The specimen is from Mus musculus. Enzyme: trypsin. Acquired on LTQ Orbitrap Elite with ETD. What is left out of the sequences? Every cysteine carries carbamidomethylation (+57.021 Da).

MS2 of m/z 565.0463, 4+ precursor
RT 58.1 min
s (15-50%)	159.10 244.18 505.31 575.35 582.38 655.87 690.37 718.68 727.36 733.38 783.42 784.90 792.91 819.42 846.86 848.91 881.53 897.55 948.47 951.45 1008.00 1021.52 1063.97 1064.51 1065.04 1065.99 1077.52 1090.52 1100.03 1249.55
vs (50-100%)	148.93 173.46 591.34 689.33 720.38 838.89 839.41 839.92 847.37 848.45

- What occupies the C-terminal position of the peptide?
  K, that is, lysine.

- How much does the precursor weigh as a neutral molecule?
  From (m/z − 1.00728) × 4 we get 2256.156 Da.

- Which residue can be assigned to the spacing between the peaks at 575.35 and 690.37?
  Observed 115.02, residue mass 115.03, matched to aspartate (D).

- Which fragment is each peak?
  {"244.18": "z2", "505.31": "z9++", "575.35": "c5", "582.38": "z5", "591.34": "z11++", "655.87": "z12++", "689.33": "c12++", "690.37": "c6", "720.38": "z13++", "784.90": "z14++", "819.42": "c7", "838.89": "c15++", "881.53": "z8", "897.55": "y8", "948.47": "c8", "951.45": "c17++", "1008.00": "c18++", "1077.52": "c9", "1249.55": "c11"}

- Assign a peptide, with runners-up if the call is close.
  - SITQKDEEEDGKTPTQPLLK [near certain]

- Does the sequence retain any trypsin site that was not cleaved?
  2, C-terminal to K5 and K12.